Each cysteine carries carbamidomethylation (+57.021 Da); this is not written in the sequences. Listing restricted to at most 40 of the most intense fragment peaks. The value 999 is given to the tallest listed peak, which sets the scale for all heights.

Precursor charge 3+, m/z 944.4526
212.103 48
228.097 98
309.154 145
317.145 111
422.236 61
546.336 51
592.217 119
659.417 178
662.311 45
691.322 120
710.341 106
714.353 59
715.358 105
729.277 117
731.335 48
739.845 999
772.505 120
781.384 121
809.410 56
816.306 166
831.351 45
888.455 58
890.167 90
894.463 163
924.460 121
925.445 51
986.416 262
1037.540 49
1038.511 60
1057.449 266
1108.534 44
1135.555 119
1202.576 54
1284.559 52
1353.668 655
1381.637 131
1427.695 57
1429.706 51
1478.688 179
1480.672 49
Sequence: SSAALDVHIGSLSDPPNIAGLSHFCEH
Confidence: 0.90
Modifications: only the fixed ones | Elemental formula: C122H187N35O41S | Precursor error: +0.5 ppm | Share of listed intensity explained: 74% | Backbone bonds with an ion: 12 of 26 | Protein: Insulin-degrading enzyme (IDE, P14735)
Peak annotations: {"PN internal": 212.103, "b_3-H2O": 228.097, "PPN internal": 309.154, "b_4": 317.145, "PPNI internal": 422.236, "y_4": 592.217, "y_12^2": 691.322, "y_5": 729.277, "y_13-NH3^2": 731.335, "y_13^2": 739.845, "b_8": 781.384, "y_6": 816.306, "b_9": 894.463, "y_8": 986.416, "b_11": 1038.511, "y_9": 1057.449, "y_21-NH3^2": 1135.555, "y_11": 1284.559, "b_14": 1353.668, "y_12": 1381.637, "y_13": 1478.688}

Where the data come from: The biological source of the sample is Homo sapiens. Experimental condition: strain: LoVo. The peptide ions were fragmented by HCD.